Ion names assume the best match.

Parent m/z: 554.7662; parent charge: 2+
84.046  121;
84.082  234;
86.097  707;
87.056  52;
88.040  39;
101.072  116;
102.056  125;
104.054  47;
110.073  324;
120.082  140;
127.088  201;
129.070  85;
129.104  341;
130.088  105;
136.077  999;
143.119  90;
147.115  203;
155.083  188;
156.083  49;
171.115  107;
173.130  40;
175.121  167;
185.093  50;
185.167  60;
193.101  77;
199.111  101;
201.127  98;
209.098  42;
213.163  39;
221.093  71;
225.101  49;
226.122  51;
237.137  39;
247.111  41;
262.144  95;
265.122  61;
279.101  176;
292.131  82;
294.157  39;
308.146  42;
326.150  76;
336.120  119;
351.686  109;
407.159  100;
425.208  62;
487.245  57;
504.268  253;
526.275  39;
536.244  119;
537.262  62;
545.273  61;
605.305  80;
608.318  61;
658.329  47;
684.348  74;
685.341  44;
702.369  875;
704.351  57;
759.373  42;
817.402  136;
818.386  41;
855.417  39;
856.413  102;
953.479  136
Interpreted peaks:
175.121 y1
504.268 y4
605.305 y5
702.369 y6
351.686 y6^2+
817.402 y7
292.131 b3
407.159 b4
487.245 y4-NH3
294.157 y5-H2O^2+
684.348 y6-H2O
685.341 y6-NH3
101.072 a2
336.120 internal GYD
88.040 immonium D
104.054 immonium M
136.077 immonium Y
Leading candidate: AGYDPTPTMR, 0.99
Formula: C47H73N13O16S; Monoisotopic mass: 1107.5019 Da; Precursor error: +14.4 ppm; Share of listed intensity explained: 39%; Bond coverage: 5 of 9; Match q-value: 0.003; Measured neutral mass: 1107.518 Da; Cleavage: one end was not made by the enzyme; Stretches of unproven order: A1-Y3, P7-M9

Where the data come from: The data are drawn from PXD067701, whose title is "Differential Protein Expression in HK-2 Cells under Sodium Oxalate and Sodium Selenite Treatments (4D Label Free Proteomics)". Sample source (organism): Homo sapiens. Sample details: strain: HK-2; material: cells; treatment: sodium oxalate. The proteins had been digested by trypsin. The fragmentation method was HCD, and the measurements were made on Q Exactive.